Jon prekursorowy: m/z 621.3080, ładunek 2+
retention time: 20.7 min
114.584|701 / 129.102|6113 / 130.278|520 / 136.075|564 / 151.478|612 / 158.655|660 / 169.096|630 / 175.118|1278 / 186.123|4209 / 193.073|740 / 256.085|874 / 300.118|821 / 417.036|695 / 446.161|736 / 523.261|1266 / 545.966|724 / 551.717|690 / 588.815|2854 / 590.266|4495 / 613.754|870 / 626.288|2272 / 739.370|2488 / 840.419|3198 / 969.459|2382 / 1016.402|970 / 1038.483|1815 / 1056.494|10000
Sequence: GKSETLSNSYR
Estimated probability: 99%
Mods: none | Elemental formula: C51H84N16O20 | Matched intensity: 54% | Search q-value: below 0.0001 | Protein match: CHAT domain-containing protein (Fjoh_1271, A5FKG2) | Species: Flavobacterium johnsoniae | Observed mass: 1240.601 Da
Ions assigned:
1056.494	y9
186.123	b2
840.419	y7
739.370	y6
969.459	y8
626.288	y5
1038.483	y9-H2O
175.118	y1
169.096	b2-NH3
136.075	immonium Y

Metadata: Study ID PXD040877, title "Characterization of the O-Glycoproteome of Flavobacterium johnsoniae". The specimen is from Flavobacterium johnsoniae UW101. Recorded for this sample: strain: UW101; extract: SDS-PAGE gel bands, trypsin digest. Digested with trypsin. The spectra were recorded on Orbitrap Fusion Lumos.